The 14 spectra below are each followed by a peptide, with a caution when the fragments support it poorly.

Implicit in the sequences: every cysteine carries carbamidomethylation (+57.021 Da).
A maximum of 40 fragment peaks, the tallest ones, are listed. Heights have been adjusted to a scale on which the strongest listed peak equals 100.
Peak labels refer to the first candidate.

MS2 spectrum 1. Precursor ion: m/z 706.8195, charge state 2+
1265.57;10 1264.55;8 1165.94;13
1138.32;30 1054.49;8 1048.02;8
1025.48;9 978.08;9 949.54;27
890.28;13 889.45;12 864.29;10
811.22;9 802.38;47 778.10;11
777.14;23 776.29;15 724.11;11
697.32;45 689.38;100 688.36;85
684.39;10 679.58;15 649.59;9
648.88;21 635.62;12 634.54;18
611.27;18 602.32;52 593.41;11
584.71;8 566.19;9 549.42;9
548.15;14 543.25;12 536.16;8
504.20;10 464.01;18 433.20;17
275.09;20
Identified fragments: 275.09 y_2 +QK | 602.32 y_5 +PDD | 689.38 y_6 +S | 802.38 y_7 +L | 949.54 y_8 +F | 464.01 b_5 | 611.27 b_6 +F | 811.22 b_8 +LS | 1138.32 b_11 +PDD | 890.28 b_9-H2O | 697.32 parent-H2O++
Proposed peptide: YGDGAFLSPDDQK
Posterior probability: 0.90
Mass error: -0.8 ppm
Share of listed intensity explained: 48%
Source protein: DCL protein (Os09g0112400, B9G248)

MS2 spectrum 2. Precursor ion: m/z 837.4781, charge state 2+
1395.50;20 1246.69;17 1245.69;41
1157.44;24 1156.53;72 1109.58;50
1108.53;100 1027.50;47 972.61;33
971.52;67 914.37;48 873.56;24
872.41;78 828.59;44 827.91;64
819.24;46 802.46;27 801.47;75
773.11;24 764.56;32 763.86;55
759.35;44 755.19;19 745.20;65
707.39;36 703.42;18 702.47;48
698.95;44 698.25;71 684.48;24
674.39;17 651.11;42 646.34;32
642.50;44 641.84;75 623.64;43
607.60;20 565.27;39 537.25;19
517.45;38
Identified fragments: none
Proposed peptide: no peptide assigned

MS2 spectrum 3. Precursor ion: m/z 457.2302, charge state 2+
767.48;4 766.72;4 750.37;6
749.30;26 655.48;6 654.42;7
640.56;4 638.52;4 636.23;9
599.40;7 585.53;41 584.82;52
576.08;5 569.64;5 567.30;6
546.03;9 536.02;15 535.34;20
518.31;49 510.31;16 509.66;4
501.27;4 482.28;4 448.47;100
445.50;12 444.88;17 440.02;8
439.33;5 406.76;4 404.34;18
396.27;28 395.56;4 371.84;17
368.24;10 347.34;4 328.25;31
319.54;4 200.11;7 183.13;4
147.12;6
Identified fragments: 147.12 y_1 +K | 347.34 y_3 +SI | 404.34 y_4 +G | 518.31 y_5 +N | 328.25 y_6++ +H | 396.27 b_3 +[Gln->pyro-Glu]-QFH | 510.31 b_4 +N | 567.30 b_5 +G | 654.42 b_6 +S | 767.48 b_7 +I | 501.27 y_5-NH3 | 368.24 a_3 | 482.28 a_4 | 448.47 parent-H2O++
Proposed peptide: [Gln->pyro-Glu]-QFHNGSIK
Posterior probability: 0.95
Mass error: +0.5 ppm
Share of listed intensity explained: 49%

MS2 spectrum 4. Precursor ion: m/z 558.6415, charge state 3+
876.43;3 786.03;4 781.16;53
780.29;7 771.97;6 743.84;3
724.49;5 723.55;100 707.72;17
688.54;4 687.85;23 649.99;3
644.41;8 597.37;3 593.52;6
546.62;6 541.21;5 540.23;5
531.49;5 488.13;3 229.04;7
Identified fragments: 597.37 y_5 | 644.41 y_11++ | 687.85 y_12++ +S | 723.55 y_13++ +A | 781.16 y_14++ +D | 229.04 b_2 +LD | 488.13 b_5 +AST | 707.72 b_13++ | 771.97 y_14-H2O++
Proposed peptide: LDASTVFTEIISHIK
Posterior probability: 0.99
Mass error: -0.5 ppm
Share of listed intensity explained: 80%

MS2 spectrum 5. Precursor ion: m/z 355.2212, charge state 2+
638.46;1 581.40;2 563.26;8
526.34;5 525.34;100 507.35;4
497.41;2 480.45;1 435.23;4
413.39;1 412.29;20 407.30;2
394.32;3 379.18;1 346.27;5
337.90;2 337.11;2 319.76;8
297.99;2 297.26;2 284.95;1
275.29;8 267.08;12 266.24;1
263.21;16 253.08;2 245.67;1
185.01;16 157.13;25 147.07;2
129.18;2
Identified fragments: 275.29 y_3 +GAK | 412.29 y_4 +H | 525.34 y_5 +I | 263.21 y_5++ | 319.76 y_6++ +I | 185.01 b_2 +AI | 435.23 b_4 +IH | 563.26 b_6 +GA | 129.18 y_1-H2O | 394.32 y_4-H2O | 507.35 y_5-H2O | 157.13 a_2 | 346.27 parent-H2O++ | 413.39 y_4 isotope | 526.34 y_5 isotope
Proposed peptide: AIIHGAK
Posterior probability: 0.85
Alternative assignments: something else (confidence 0.15)
Mass error: -0.6 ppm
Share of listed intensity explained: 86%

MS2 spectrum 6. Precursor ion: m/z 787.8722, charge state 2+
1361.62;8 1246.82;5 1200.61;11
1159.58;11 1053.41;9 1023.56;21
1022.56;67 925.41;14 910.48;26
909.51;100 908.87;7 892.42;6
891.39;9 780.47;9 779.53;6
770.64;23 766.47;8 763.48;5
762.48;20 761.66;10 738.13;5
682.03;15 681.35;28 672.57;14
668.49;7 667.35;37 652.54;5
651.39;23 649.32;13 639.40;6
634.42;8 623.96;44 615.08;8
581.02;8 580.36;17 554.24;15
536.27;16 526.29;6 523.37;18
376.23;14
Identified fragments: none
Proposed peptide: unassigned

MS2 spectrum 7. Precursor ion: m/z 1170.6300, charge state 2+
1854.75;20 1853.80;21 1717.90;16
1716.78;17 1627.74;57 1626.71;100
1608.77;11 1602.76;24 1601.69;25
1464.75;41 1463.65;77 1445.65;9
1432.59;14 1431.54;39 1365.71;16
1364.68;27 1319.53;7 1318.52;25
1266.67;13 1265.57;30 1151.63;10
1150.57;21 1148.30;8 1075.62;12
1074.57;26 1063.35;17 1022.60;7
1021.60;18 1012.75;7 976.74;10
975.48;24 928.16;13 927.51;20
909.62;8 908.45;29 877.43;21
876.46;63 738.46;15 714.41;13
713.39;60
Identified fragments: none
Proposed peptide: none found

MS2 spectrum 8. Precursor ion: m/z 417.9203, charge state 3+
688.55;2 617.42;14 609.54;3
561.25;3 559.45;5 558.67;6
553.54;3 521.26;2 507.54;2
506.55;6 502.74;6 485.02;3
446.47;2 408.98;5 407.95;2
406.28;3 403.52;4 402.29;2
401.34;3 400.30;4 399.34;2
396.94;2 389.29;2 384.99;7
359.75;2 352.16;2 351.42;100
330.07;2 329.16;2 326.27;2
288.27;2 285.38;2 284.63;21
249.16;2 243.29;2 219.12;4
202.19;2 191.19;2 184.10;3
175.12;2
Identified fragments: none
Proposed peptide: no confident match

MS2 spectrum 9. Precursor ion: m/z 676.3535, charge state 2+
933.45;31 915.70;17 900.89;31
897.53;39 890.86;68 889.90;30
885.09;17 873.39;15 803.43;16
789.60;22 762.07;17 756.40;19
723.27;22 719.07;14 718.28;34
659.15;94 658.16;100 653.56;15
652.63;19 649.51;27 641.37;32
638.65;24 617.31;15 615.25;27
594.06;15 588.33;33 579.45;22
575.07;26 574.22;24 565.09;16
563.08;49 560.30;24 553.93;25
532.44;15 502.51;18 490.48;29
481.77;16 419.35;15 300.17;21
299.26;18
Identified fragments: 419.35 y_3 +PFR | 532.44 y_4 +L | 718.28 y_6 +GE | 789.60 y_7 +A | 299.26 b_3 +ANL | 563.08 b_5 +YT | 933.45 b_9 | 873.39 y_8-NH3 | 617.31 b_6-NH3 | 803.43 b_8-NH3
Proposed peptide: ANLYTAGELPFR
Posterior probability: 0.80
Alternative assignments: something else (confidence 0.20)

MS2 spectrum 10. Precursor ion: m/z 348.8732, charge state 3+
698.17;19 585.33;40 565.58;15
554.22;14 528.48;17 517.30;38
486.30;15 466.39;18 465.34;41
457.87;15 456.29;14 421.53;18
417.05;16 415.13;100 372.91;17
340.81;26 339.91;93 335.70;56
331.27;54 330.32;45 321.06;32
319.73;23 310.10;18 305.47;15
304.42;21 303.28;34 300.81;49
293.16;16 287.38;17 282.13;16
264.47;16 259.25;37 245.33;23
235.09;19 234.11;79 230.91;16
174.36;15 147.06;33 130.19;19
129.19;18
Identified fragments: 147.06 y_1 +K | 234.11 y_2 +S | 230.91 y_4++ +LI | 517.30 y_5 +G | 259.25 y_5++ | 415.13 b_3 +REE | 264.47 b_4++ +L | 585.33 b_5 +G | 293.16 b_5++
Proposed peptide: REELGLISK
Posterior probability: 0.85
Alternative assignments: something else (confidence 0.15)
Mass error: +0.2 ppm
Share of listed intensity explained: 32%
Source protein: Os01g0511200 protein (Os01g0511200, Q5QN66)

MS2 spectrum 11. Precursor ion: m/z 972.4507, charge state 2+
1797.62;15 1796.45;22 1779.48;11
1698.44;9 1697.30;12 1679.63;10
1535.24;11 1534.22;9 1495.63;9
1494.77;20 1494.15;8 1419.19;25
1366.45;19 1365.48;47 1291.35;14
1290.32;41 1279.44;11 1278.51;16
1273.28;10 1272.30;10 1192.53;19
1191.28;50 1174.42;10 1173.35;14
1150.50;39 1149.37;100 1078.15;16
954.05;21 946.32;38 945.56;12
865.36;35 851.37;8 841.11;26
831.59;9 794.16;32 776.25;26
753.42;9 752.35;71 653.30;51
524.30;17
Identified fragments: none
Proposed peptide: no peptide assigned

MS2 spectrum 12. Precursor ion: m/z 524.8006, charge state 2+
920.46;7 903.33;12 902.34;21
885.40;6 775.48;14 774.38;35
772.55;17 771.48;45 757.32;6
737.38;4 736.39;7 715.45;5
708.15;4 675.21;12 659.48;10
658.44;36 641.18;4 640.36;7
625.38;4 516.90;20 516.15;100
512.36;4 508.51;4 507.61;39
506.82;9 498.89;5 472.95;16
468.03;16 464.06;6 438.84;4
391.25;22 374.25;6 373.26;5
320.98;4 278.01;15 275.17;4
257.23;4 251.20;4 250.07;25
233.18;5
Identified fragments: 275.17 y_2 +KK | 658.44 y_5 +HFV | 771.48 y_6 +L | 468.03 y_7++ +Y | 278.01 b_2 +NY | 391.25 b_3 +L | 675.21 b_5 +HF | 774.38 b_6 +V | 902.34 b_7 +K | 257.23 y_2-H2O | 640.36 y_5-H2O | 373.26 b_3-H2O | 757.32 b_6-NH3 | 885.40 b_7-NH3 | 250.07 a_2 | 516.15 parent-H2O++ | 641.18 y_5-H2O isotope | 659.48 y_5 isotope | 772.55 y_6 isotope | 775.48 b_6 isotope | 903.33 b_7 isotope
Proposed peptide: NYLHFVKK
Posterior probability: 0.90
Mass error: +0.1 ppm
Share of listed intensity explained: 73%

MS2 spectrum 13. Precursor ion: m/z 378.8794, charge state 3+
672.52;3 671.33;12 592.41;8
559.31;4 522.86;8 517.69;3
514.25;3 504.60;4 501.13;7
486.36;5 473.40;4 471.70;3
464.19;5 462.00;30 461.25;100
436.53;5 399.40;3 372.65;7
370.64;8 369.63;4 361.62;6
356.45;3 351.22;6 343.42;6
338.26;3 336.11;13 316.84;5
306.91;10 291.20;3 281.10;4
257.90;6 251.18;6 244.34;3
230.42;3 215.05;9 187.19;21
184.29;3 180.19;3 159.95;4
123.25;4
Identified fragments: none
Proposed peptide: not identified

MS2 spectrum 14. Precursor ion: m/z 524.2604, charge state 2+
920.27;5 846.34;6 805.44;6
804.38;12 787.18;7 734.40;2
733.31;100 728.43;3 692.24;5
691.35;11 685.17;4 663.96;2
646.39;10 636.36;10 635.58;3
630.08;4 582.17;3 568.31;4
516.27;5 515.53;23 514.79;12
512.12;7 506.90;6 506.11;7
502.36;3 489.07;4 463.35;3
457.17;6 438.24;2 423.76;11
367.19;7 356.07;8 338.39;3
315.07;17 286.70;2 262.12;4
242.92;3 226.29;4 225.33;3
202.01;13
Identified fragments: 438.24 y_4 | 636.36 y_6 +PT | 733.31 y_7 +P | 367.19 y_7++ | 846.34 y_8 +L | 423.76 y_8++ | 202.01 b_2 +SN | 315.07 b_3 +L | 515.53 parent-H2O++ | 734.40 y_7 isotope
Proposed peptide: SNLPPTSM[Oxidation]GK
Posterior probability: 0.75
Alternative assignments: something else (confidence 0.25)

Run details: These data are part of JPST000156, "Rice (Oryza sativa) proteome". Source species: Oryza sativa. Tryptic digests of cultured rice cell proteins, optionally fractionated by SCX or IEF; nanoLC-MS/MS on an LTQ Orbitrap hybrid ion trap-orbitrap. Digest: trypsin. Run on LTQ Orbitrap. Fragment masses are of low resolution, good to about 0.5 m/z.